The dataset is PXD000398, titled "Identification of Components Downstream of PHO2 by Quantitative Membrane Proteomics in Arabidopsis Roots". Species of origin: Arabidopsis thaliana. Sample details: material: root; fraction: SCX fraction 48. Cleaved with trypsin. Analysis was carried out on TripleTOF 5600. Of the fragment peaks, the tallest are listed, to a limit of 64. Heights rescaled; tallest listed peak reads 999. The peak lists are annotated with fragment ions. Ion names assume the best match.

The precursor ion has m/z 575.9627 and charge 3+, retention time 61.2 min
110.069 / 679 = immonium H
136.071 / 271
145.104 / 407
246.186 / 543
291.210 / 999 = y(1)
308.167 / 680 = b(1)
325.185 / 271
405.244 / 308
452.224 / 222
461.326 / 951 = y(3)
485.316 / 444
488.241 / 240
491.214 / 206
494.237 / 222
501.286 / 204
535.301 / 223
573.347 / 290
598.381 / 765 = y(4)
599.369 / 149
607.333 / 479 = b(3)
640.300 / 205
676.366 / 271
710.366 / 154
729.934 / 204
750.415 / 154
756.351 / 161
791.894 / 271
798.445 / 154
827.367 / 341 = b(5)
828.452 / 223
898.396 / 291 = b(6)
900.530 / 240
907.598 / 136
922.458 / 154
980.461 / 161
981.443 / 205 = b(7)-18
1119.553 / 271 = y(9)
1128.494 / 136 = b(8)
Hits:
#1 [iTRAQ4plex]-YWLC[Methylthio]AATEHGIK[iTRAQ4plex] | almost certain, 99%
Modified residues: an iTRAQ 4-plex tag on the N-terminus, methylthio (MMTS) blocking on C4 and an iTRAQ 4-plex tag on K12
Formula: C73[13C]6H120N18[15N]2O19S2
Cleavages seen: 7 of 11
From protein: Small ribosomal subunit protein RACK1z (RACK1A, O24456)